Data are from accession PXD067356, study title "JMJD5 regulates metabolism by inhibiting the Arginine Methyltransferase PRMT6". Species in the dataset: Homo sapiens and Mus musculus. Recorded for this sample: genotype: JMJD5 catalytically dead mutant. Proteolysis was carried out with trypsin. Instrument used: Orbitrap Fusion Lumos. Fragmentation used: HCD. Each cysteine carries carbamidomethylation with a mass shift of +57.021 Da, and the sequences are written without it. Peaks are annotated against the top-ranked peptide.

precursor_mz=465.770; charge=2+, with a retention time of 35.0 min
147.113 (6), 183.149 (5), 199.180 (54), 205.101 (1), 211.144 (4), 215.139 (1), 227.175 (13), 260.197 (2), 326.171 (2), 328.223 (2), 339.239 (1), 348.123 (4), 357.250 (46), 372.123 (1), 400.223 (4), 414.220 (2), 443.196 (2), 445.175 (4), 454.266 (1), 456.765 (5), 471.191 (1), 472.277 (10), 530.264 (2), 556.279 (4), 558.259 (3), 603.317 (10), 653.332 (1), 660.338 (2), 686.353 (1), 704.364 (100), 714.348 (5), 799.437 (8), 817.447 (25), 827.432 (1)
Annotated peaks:
mz,ion
147.113,y1
183.149,int PI-CO
199.180,a2
211.144,int PI
215.139,int LT
227.175,b2
260.197,y2
326.171,int DPI
328.223,b3
339.239,y3-H2O
348.123,int TMD
357.250,y3
400.223,y7-H2O 2+
445.175,int TMDP
454.266,y4-H2O
456.765,parent-H2O 2+
472.277,y4
556.279,b5-H2O
603.317,y5
653.332,b6-H2O
686.353,y6-H2O
704.364,y6
799.437,y7-H2O
817.447,y7
Potential peptides:
1) LLTMDPIK: high
PTMs: none | Molecular formula: C42H75N9O12S | Share of listed intensity explained: 94% | Cleavages seen: 7 of 7 | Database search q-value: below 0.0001 | Measured neutral mass: 929.525 Da